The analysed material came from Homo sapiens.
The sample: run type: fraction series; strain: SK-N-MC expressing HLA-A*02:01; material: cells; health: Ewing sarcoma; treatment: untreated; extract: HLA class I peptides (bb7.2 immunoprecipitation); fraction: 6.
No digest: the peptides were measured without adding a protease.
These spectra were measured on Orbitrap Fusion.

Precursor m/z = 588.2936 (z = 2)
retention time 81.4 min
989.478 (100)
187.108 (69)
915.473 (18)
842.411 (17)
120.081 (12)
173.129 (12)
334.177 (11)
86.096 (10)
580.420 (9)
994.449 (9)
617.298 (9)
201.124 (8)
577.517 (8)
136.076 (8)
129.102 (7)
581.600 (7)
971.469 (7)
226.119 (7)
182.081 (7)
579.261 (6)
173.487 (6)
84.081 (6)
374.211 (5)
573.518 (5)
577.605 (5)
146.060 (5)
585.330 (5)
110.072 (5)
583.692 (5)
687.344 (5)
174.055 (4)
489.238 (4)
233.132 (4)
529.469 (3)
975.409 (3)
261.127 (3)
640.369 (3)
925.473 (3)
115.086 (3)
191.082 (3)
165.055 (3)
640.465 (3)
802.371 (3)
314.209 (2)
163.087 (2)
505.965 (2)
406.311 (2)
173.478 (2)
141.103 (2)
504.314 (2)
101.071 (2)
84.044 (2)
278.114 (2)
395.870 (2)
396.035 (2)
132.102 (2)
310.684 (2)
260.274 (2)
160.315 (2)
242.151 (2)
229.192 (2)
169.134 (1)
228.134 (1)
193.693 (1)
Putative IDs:
- M[Oxidation]LLDAGPQFPA [firm, 99%]
PTMs: oxidation on M1
Formula: C53H82N12O16S
Monoisotopic mass: 1174.5692 Da
Mass error: +2.9 ppm
Explained intensity: 58%
Backbone bonds with an ion: 6 of 10
Protein's organism: Homo sapiens
Precursor neutral mass: 1174.573 Da
Annotation:
84.044 imm. Q-NH3
86.096 imm. L/I
101.071 imm. Q
120.081 imm. F
187.108 y2+
226.119 internal PQ
233.132 a2+
261.127 b2+
334.177 y3+
374.211 b3+
489.238 b4+
617.298 b6+
687.344 y7+
802.371 y8+
842.411 b8+
925.473 b9-CH4SO+
971.469 b9-H2O+
989.478 b9+